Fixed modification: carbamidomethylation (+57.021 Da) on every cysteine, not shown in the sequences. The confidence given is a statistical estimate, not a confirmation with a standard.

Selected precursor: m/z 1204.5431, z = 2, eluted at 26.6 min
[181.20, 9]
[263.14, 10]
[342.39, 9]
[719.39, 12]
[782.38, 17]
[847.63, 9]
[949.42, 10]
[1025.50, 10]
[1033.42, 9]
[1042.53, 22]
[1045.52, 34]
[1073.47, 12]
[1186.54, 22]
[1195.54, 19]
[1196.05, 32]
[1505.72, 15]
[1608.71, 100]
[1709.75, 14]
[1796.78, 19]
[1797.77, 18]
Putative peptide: VYFTTSTPGSEETCESDIEKK, probability 90%
Calculated mass: 2407.0737 Da; Error: -0.9 ppm; Explained intensity: 61%; Cleavages seen: 6 of 20; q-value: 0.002; Species: Ferrimicrobium acidiphilum; Termini: one end was not made by the enzyme; Order not fixed by the main ion series: V1-Y2, F3-T4, P8-E15, S16-K21
Peak labels:
[181.20, 9] ?
[263.14, 10] b2
[342.39, 9] ?
[719.39, 12] y6
[782.38, 17] b7-H2O
[847.63, 9] ?
[949.42, 10] y17 2+
[1025.50, 10] ?
[1033.42, 9] ?
[1042.53, 22] ?
[1045.52, 34] ?
[1073.47, 12] y19 2+
[1186.54, 22] ?
[1195.54, 19] precursor-H2O 2+
[1196.05, 32] precursor-NH3 2+
[1505.72, 15] ?
[1608.71, 100] y14
[1709.75, 14] y15
[1796.78, 19] y16
[1797.77, 18] ?

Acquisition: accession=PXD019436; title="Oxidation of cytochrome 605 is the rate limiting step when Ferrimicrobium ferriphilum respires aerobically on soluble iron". The material is from Ferrimicrobium acidiphilum DSM 19497. Sample details: strain: DSM 19497; material: cells. The peptides result from digestion with trypsin. These are HCD spectra acquired on Orbitrap Fusion.